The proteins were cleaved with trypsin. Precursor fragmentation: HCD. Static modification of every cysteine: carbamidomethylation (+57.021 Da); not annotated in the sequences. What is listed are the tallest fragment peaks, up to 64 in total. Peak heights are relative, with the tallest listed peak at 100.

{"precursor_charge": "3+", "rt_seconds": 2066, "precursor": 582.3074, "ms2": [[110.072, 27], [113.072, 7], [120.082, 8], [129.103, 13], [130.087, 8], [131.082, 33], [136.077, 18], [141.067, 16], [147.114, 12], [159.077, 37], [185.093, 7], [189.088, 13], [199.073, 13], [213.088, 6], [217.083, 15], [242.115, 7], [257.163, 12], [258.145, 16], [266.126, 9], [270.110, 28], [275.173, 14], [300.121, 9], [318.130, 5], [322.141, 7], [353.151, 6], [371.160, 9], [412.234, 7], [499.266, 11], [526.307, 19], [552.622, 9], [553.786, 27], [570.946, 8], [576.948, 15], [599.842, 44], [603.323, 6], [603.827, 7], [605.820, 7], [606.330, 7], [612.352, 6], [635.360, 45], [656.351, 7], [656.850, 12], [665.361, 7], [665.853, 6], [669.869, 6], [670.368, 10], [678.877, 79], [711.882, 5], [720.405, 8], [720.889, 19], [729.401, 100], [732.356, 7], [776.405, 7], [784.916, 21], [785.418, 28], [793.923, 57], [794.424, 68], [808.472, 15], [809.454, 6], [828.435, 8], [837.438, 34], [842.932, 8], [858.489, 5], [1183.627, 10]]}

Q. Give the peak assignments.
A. y1 (147.114), y2 (275.173), y3 (412.234), y4 (499.266), y5 (612.352), y7 (808.472), y9++ (526.307), y10++ (599.842), y11++ (635.360), y12++ (678.877), y13++ (729.401), y14++ (793.923), y15++ (837.438), b2 (159.077), y1-H2O (129.103), y1-NH3 (130.087), y2-H2O (257.163), y2-NH3 (258.145), y12-H2O++ (669.869), y12-NH3++ (670.368), y13-NH3++ (720.889), y14-H2O++ (784.916), y15-H2O++ (828.435), b2-H2O (141.067), b3-H2O (270.110), b4-H2O (371.160), a2 (131.082), internal TS (189.088), internal SE-H2O (199.073), internal SE (217.083), internal HQ (266.126), internal SET-H2O (300.121), internal SET (318.130), H immonium (110.072), F immonium (120.082), y14-H2O++ iso1 (785.418), y14++ iso1 (794.424)

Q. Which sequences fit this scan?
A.
- ASETSAFSRPVLSHQK (confidence 0.99)

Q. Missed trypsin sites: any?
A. None present.

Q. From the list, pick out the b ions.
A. b2.

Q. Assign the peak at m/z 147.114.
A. mz=147.114; ion=y1; description=the last residue (K), charge 1+

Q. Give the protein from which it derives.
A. Tetratricopeptide repeat protein 28 (TTC28, Q96AY4), residues 2208 to 2223.